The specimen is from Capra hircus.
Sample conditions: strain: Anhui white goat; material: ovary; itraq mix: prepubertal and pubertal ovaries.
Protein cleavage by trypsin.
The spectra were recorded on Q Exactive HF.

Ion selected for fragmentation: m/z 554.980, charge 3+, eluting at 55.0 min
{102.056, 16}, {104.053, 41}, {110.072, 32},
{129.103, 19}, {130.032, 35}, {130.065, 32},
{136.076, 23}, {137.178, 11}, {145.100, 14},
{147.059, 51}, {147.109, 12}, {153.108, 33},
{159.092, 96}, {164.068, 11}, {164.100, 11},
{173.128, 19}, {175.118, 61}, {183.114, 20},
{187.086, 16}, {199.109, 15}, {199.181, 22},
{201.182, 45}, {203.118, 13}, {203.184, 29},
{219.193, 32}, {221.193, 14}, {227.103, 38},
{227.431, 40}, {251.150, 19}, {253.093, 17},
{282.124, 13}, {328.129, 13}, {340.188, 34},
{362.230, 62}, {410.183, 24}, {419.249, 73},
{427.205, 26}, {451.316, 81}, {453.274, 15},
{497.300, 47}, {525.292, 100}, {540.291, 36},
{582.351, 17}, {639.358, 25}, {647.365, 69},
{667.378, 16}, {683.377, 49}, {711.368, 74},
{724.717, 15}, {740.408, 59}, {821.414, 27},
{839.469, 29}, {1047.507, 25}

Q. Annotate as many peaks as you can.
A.
mz,ion
110.072,immonium H
136.076,immonium Y
159.092,immonium W
175.118,y1
251.150,LH internal
253.093,HD internal
362.230,b1
410.183,y3-NH3
427.205,y3
497.300,a2
525.292,b2
540.291,y4
639.358,y5
683.377,a3
711.368,b3
740.408,y6
839.469,y7

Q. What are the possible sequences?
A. {"(+304.21)-GYWLVTVLHDR": "near certain"}

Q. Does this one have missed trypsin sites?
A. None were missed.

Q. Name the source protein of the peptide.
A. PrdX deacylase domain-containing protein 1 (A0A8C2RBE8), residues 152 to 162 (not unique: other genes encoding it, 1).

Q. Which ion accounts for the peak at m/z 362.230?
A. m/z 362.230: b1, the first residue (G), charge 1+.

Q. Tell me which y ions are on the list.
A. y1, y3, y4, y5, y6 and y7.